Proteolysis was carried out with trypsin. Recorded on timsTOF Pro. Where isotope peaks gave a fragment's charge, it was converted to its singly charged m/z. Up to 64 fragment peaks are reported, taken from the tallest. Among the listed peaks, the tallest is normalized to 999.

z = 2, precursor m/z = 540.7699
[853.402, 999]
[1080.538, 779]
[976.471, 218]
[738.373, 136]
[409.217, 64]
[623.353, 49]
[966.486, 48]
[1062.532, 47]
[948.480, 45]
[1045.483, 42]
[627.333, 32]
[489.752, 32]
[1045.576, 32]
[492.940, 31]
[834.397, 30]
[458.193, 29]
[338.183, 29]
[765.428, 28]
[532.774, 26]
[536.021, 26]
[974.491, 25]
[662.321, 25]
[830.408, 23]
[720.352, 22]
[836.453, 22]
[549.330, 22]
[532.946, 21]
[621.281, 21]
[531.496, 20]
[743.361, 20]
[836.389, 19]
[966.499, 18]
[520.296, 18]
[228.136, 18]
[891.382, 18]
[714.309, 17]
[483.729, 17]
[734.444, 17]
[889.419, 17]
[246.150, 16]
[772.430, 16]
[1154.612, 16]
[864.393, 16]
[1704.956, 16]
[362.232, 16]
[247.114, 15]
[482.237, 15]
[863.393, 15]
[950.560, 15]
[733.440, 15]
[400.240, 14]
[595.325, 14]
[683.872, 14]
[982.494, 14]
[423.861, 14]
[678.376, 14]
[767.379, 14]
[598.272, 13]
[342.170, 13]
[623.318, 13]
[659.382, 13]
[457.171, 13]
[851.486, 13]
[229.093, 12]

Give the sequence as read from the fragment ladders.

From precursor m/z 540.7699 and charge 2+, the neutral mass comes to 1079.525 Da.

The y series is read from the C-terminus and starts from water plus a proton (19.018):
y2 338.183: +319.165 = possibly R + Y (order not shown)
y3 409.217: +71.034 = A
y? 623.353: +214.136 = possibly L/I + T (order not shown)
y? 738.373: +115.020 = D
y? 853.402: +115.029 = D
y? 966.486: +113.084 = L/I
Subtracting the last y ion from MH+: 114.05 = N

b series, reading in from the N-terminus, initial value a proton (1.007):
b2 228.136: +227.129 = possibly A + R, or L/I + N, or Q + V (order not shown)
b4 458.193: +230.057 = perhaps D + D
b? 743.361: +285.168 = an unresolved gap
From: last b ion; to: whole peptide (MH+ - H2O); difference: 319.16 = possibly R + Y (order not shown)

That gives NLDD(214.136 Da)A(319.165 Da); these steps do not settle the rest. Any L could be I.

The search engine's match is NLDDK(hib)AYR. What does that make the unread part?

214.136 Da is K(hib), whose residues add up to 214.132.
319.165 Da is YR, whose residues add up to 319.164.
The peptide's calculated mass is 1079.525 Da.

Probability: 90%
Ions assigned:
ion	m/z
y2	338.18
y3	409.22
y4	623.35
y5	738.37
y6	853.40
y7	966.49
b2	228.14
b4	458.19
b6	743.36
y6-NH3	836.39
y7-H2O	948.48
precursor	1080.54